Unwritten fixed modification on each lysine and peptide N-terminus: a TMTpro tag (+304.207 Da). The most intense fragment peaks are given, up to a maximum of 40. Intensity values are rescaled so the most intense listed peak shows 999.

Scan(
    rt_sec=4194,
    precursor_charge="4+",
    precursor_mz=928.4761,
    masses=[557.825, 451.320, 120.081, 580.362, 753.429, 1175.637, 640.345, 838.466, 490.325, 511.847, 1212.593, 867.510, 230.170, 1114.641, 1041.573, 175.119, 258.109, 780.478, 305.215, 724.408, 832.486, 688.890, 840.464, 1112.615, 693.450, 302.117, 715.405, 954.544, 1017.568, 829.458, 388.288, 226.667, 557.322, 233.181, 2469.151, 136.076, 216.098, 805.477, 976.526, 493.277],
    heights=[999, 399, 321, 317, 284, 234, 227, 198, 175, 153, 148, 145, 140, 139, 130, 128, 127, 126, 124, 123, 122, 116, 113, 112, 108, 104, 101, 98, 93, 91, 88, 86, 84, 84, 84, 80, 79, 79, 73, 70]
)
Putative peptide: EKLC[Dioxidation]YVALDFEQEM[Oxidation]ATAASSSSLEK 0.90
Mods: dioxidation on C4 and oxidation on M14 | Share of listed intensity explained: 63% | Bonds covered: 14 of 24 | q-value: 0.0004 | Neutral mass: 3709.875 Da | Residues whose order the peaks leave open: E1-L3, Y5-V6, L8-D9, F10-E11, Q12-A17
Fragment ions: {"451.32": "y1", "580.36": "y2", "693.45": "y3", "780.48": "y4", "867.51": "y5", "954.54": "y6", "1041.57": "y7", "1112.62": "y8", "490.33": "b3++", "1114.64": "b4", "557.83": "b4++", "688.89": "b6++", "724.41": "b7++", "838.47": "b9++", "976.53": "b11++", "715.41": "b7-H2O++", "829.46": "b9-H2O++", "258.11": "int(EQ)", "120.08": "imm. F", "136.08": "imm. Y", "305.22": "tag ion"}

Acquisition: Organism(s): Homo sapiens. Digestion enzyme: trypsin. Acquisition: HCD on Orbitrap Exploris 480.